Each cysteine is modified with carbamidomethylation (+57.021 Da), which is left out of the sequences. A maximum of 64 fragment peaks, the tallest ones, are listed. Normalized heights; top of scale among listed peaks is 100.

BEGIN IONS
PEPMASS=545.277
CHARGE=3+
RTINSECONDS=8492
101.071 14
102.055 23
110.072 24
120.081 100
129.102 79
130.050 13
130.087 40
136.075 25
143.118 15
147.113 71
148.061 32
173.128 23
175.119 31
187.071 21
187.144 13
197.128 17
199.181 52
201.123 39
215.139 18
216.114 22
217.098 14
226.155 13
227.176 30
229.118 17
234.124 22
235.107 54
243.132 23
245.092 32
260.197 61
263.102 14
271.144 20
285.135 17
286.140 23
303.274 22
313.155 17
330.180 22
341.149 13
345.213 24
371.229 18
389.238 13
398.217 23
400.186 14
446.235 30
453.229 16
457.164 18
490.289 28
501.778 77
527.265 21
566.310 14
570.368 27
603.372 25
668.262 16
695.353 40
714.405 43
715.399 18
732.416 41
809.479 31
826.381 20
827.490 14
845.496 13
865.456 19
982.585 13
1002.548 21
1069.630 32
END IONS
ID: HFIENQGLELFMR (prob. 99%)
Chemical formula: C74H112N20O20S; Explained intensity: 21%; Backbone bonds with an ion: 9 of 12; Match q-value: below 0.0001; From protein: Protein zyg-11 homolog B (ZYG11B, Q9C0D3); Protein positions: 534-546; Species: Homo sapiens; Neutral mass: 1632.809 Da; Residues whose order the peaks leave open: H1-F2, N5-Q6, F11-M12
Peak assignments: {"imm F": 120.081, "y5": 695.353, "y1": 175.119, "imm H": 110.072, "imm E": 102.055, "b3": 398.217, "b4": 527.265, "b7": 826.381, "y7": 865.456, "b2": 285.135, "y3": 453.229, "y4": 566.310, "imm Q": 101.071}

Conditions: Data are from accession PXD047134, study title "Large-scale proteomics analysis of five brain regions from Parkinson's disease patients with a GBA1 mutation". The sample material stems from Homo sapiens. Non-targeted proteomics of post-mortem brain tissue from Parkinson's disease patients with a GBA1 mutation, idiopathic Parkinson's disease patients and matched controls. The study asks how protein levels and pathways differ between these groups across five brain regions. Sample details: material: brain tissue; clinical group: idiopathic Parkinson's disease. Enzyme: trypsin. Note that the data were acquired on Q Exactive HF with HCD fragmentation.